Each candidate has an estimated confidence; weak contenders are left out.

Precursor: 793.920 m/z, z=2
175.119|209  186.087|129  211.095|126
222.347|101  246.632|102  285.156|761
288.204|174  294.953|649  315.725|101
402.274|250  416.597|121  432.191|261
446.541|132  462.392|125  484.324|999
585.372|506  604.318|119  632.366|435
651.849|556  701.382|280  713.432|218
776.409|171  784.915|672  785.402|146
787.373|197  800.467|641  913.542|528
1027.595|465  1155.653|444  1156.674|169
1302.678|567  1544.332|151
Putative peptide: NAVM[Oxidation]QNLSQTPVLR
Posterior probability: 99%
Other candidates: nothing close
Mods: oxidation on M4 | Theoretical neutral mass: 1585.8246 Da | Share of listed intensity explained: 74% | Protein's organism: Homo sapiens | Residues whose order the peaks leave open: N1-A2, P11-V12
Fragment ions:
484.324 → y4
285.156 → b3
784.915 → precursor-H2O²⁺
800.467 → y7
1302.678 → y11
651.849 → y11²⁺
913.542 → y8
585.372 → y5
1027.595 → y9
1155.653 → y10
701.382 → y12²⁺
432.191 → b4
713.432 → y6
175.119 → y1
787.373 → b7
288.204 → y2
785.402 → precursor-NH3²⁺
186.087 → b2

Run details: Sample organism: Homo sapiens. Fragmentation: HCD.